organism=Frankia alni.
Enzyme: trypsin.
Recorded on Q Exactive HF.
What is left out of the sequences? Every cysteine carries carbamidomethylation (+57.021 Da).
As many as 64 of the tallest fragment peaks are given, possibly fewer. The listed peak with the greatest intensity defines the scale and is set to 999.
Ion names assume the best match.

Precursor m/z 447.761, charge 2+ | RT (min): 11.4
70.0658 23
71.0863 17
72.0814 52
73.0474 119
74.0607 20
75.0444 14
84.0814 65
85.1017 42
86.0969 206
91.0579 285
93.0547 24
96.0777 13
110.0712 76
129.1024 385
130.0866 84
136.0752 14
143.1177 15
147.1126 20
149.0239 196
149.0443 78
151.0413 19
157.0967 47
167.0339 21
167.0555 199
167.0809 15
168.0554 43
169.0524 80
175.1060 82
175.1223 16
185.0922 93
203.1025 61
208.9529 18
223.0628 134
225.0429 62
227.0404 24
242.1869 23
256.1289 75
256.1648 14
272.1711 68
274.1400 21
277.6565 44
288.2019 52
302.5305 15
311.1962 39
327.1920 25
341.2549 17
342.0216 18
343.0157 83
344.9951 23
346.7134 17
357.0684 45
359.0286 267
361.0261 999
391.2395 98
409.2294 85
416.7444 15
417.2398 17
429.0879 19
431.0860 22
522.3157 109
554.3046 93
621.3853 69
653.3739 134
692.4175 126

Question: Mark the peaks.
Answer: y1 = 175.1223 | y2 = 272.1711 | y3 = 409.2294 | y4 = 522.3157 | y5 = 621.3853 | y5^2 = 311.1962 | y6 = 692.4175 | y6^2 = 346.7134 | b2 = 203.1025 | b3 = 274.1400 | b2-18 = 185.0922 | b3-18 = 256.1289 | a1 = 74.0607 | a2 = 175.1060 | Imm-P = 70.0658 | Imm-V = 72.0814 | Imm-L/I = 86.0969 | Imm-H = 110.0712

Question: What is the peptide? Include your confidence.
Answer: {"TTAVLHPR": 0.99}